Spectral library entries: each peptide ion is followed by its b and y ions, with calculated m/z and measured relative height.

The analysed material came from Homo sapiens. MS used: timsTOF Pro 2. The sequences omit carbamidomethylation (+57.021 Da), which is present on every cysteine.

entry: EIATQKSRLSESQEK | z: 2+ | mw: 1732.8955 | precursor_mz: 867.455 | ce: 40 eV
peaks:
m/z:243.1339 | RelativeIntensity:5 | annotation:b2 / m/z:314.1711 | RelativeIntensity:49 | annotation:b3 / m/z:404.2140 | RelativeIntensity:7 | annotation:y3 /
m/z:415.2187 | RelativeIntensity:33 | annotation:b4 / m/z:491.2460 | RelativeIntensity:30 | annotation:y4 / m/z:543.2773 | RelativeIntensity:15 | annotation:b5 /
m/z:707.3206 | RelativeIntensity:65 | annotation:y6 / m/z:820.4047 | RelativeIntensity:42 | annotation:y7 / m/z:914.5054 | RelativeIntensity:100 | annotation:b8 /
m/z:1027.5895 | RelativeIntensity:66 | annotation:b9 / m/z:1063.5378 | RelativeIntensity:6 | annotation:y9 / m/z:1191.6328 | RelativeIntensity:5 | annotation:y10 /
m/z:1330.6962 | RelativeIntensity:10 | annotation:b12
//

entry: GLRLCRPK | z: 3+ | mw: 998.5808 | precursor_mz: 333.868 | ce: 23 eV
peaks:
m/z:244.1656 | RelativeIntensity:100 | annotation:y2 / m/z:327.2139 | RelativeIntensity:17 | annotation:b3 / m/z:378.7185 | RelativeIntensity:16 | annotation:b6²⁺ /
m/z:400.2667 | RelativeIntensity:82 | annotation:y3 / m/z:415.2449 | RelativeIntensity:86 | annotation:y6²⁺ / m/z:471.7869 | RelativeIntensity:71 | annotation:y7²⁺ /
m/z:560.2973 | RelativeIntensity:76 | annotation:y4 / m/z:673.3814 | RelativeIntensity:29 | annotation:y5 / m/z:756.4297 | RelativeIntensity:33 | annotation:b6
//

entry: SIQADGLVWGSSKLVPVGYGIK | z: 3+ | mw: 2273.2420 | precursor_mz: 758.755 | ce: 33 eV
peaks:
m/z:329.1819 | RelativeIntensity:92 | annotation:b3 / m/z:367.2158 | RelativeIntensity:95 | annotation:y7²⁺ / m/z:400.2191 | RelativeIntensity:15 | annotation:b4 /
m/z:537.3031 | RelativeIntensity:13 | annotation:y5 / m/z:537.3395 | RelativeIntensity:32 | annotation:y10²⁺ / m/z:636.3715 | RelativeIntensity:68 | annotation:y6 /
m/z:652.8823 | RelativeIntensity:52 | annotation:y13²⁺ / m/z:665.3435 | RelativeIntensity:31 | annotation:b13²⁺ / m/z:721.8856 | RelativeIntensity:41 | annotation:b14²⁺ /
m/z:733.4243 | RelativeIntensity:100 | annotation:y7 / m/z:745.9219 | RelativeIntensity:29 | annotation:y14²⁺ / m/z:784.4199 | RelativeIntensity:13 | annotation:b8 /
m/z:795.4561 | RelativeIntensity:49 | annotation:y15²⁺ / m/z:832.4927 | RelativeIntensity:35 | annotation:y8 / m/z:851.9982 | RelativeIntensity:71 | annotation:y16²⁺ /
m/z:880.5089 | RelativeIntensity:37 | annotation:y17²⁺ / m/z:938.0223 | RelativeIntensity:27 | annotation:y18²⁺ / m/z:945.5768 | RelativeIntensity:29 | annotation:y9 /
m/z:973.5410 | RelativeIntensity:81 | annotation:y19²⁺ / m/z:1037.5702 | RelativeIntensity:65 | annotation:y20²⁺ / m/z:1073.6718 | RelativeIntensity:36 | annotation:y10 /
m/z:1160.7037 | RelativeIntensity:64 | annotation:y11 / m/z:1247.7358 | RelativeIntensity:53 | annotation:y12 / m/z:1304.7573 | RelativeIntensity:49 | annotation:y13 /
m/z:1541.8323 | RelativeIntensity:15 | annotation:b15
//